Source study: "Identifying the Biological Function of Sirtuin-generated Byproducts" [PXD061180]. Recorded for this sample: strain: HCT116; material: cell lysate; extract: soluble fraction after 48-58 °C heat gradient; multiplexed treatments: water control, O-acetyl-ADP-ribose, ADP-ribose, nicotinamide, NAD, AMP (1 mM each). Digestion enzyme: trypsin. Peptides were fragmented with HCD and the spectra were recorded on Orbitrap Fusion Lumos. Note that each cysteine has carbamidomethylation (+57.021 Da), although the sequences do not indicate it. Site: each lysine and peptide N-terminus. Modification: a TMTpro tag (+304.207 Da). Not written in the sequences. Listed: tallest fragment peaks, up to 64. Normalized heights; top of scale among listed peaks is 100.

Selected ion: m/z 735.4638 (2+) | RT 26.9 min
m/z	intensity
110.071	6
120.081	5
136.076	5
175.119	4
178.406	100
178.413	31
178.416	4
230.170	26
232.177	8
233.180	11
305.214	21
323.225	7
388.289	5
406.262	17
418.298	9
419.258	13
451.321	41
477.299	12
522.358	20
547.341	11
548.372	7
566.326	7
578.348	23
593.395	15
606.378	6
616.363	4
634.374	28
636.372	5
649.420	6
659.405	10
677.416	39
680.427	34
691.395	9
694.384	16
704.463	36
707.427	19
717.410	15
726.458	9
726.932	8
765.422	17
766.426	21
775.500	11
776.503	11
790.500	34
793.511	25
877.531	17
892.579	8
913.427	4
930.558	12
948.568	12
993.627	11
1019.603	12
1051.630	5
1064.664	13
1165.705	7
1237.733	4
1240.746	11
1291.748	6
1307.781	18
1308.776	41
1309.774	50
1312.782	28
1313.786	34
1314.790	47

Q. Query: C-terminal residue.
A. K, lysine.

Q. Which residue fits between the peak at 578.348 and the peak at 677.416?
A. That is a gap of 99.068, so it matches valine (V) (residue mass 99.068).

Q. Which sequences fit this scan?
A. TATVISAAK (99%)

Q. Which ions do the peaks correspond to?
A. whole tag = 305.214, b1 = 406.262, y1 = 451.321, b2 = 477.299, y2 = 522.358, b3 = 578.348, y3 = 593.395, a4 = 649.420, b4-H2O = 659.405, b4 = 677.416, y4 = 680.427, precursor-H2O++ = 726.458, y5-H2O = 775.500, b5 = 790.500, y5 = 793.511, b6 = 877.531, y6 = 892.579, b7-H2O = 930.558, b7 = 948.568, y7 = 993.627, b8 = 1019.603, y8 = 1064.664

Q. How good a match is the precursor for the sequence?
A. The theoretical value, m/z 735.4628, yields a relative error of +1.4 ppm.

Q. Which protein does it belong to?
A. BCAS3 microtubule associated cell migration factor (BCAS3, Q9H6U6), residues 266 to 274.

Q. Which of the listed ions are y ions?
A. y1, y2, y3, y4, y5, y6, y7 and y8.

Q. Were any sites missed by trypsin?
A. No site was missed.